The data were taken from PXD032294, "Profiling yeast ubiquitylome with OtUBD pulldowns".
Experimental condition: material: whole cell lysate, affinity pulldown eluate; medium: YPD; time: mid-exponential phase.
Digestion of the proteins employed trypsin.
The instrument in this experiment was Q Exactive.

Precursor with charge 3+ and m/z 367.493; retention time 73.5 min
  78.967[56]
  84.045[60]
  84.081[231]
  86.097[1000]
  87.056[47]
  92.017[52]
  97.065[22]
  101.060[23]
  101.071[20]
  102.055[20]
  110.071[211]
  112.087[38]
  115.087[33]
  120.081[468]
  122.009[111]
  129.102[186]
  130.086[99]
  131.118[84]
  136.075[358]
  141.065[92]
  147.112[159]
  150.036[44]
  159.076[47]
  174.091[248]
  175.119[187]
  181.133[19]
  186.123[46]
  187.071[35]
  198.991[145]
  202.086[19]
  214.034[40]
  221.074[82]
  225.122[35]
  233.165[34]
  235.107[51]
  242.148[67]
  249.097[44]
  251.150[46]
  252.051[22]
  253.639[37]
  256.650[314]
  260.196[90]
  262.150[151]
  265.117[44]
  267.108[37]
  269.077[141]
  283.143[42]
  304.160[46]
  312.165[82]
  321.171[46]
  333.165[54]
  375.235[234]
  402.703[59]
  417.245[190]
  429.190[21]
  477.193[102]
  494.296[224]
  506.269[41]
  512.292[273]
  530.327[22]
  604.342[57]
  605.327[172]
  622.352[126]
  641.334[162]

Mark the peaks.
84.045 is E-H2O immonium | 86.097 is L/I immonium | 102.055 is E immonium | 110.071 is H immonium | 112.087 is R-NH3 immonium | 120.081 is F immonium | 122.009 is a1 | 136.075 is Y immonium | 175.119 is y1 | 249.097 is int(EH-H2O) | 251.150 is int(HL) | 256.650 is y4^2 | 262.150 is y2 | 267.108 is int(EH) | 269.077 is a2 | 312.165 is y5-H2O^2 | 321.171 is y5^2 | 375.235 is y3 | 402.703 is y6^2 | 512.292 is y4 | 641.334 is y5

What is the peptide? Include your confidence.
C(+45.99)FYEHLSR
Posterior probability: 99%

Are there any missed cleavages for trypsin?
No missed cleavages.

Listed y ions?
y1, y2, y3, y4, y5 and y6.